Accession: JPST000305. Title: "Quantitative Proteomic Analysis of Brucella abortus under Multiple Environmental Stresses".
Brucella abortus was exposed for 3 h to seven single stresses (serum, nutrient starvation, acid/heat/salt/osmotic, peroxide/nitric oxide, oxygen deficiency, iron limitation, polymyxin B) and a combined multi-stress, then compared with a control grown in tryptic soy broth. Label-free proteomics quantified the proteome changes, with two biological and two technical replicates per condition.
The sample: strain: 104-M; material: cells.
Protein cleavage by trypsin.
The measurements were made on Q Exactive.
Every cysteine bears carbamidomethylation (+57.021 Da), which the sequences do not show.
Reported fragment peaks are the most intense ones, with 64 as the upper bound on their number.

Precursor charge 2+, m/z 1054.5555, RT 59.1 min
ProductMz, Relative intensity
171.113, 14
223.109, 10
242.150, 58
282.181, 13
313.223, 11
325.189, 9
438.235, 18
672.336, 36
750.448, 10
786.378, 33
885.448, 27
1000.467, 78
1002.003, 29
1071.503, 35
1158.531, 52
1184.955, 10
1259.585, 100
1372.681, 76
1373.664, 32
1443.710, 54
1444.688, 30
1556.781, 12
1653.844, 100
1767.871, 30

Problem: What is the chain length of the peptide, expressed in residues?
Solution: Residues: 21.

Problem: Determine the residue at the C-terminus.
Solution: That is arginine (R).

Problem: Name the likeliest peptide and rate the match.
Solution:
1. VAAVNPLALTSADVNPEAAER (99%)

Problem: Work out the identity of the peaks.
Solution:
- 171.113: b2
- 242.150: b3
- 282.181: internal PLA
- 325.189: internal NPL
- 438.235: b5-NH3
- 672.336: y6
- 786.378: y7
- 885.448: y8
- 1000.467: y9
- 1071.503: y10
- 1158.531: y11
- 1259.585: y12
- 1372.681: y13
- 1443.710: y14
- 1556.781: y15
- 1653.844: y16
- 1767.871: y17

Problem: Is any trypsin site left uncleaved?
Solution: No site was missed.

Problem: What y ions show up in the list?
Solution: y6, y7, y8, y9, y10, y11, y12, y13, y14, y15, y16 and y17.